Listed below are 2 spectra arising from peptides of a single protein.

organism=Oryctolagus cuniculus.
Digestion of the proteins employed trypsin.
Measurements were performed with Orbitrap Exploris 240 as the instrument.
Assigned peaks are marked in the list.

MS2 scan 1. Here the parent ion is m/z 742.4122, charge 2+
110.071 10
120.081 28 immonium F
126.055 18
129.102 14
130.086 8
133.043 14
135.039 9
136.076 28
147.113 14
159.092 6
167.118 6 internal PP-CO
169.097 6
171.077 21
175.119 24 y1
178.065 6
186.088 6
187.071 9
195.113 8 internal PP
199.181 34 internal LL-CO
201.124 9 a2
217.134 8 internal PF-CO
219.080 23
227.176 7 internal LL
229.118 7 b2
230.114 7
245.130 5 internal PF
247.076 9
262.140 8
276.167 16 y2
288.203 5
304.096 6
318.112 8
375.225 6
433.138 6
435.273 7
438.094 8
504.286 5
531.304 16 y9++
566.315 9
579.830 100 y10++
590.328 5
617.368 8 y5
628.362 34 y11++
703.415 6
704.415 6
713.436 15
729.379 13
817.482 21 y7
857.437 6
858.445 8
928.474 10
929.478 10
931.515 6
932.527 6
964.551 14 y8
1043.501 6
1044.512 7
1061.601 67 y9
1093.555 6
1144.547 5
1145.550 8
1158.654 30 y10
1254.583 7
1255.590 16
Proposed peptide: LDPPPFSLLVETR
Assignment confidence: confident, 99%
Probable co-eluting peptide: DMGEMVTQGQTDAQYMFLR, 3+, precursor 740.99. Ions: b2 = 247.08 | y2 = 288.20 | b3 = 304.10 | b4 = 433.14 | y3 = 435.27 | y4 = 566.32 | y5 = 729.38 | y6 = 857.44 | y7 = 928.47 | y8 = 1043.50 | y9 = 1144.55

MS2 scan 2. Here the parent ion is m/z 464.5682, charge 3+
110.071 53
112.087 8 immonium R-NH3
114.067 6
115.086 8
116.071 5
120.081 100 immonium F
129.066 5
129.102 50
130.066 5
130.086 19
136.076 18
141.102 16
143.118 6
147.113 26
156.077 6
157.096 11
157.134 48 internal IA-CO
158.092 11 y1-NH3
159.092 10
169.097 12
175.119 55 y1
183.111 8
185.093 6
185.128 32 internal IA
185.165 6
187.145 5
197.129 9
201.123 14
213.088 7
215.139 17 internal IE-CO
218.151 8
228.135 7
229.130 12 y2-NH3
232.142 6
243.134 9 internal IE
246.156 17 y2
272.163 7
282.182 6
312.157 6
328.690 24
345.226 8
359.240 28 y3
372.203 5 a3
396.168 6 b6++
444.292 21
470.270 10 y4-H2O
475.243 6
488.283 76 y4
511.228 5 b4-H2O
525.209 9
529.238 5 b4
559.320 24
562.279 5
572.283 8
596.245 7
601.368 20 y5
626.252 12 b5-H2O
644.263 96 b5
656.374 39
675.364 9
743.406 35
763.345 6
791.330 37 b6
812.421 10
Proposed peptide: ERNEDFIEIAR
Assignment confidence: confident, 99%

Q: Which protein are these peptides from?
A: Synaptojanin-1 (SYNJ1, A0A5F9CCT6).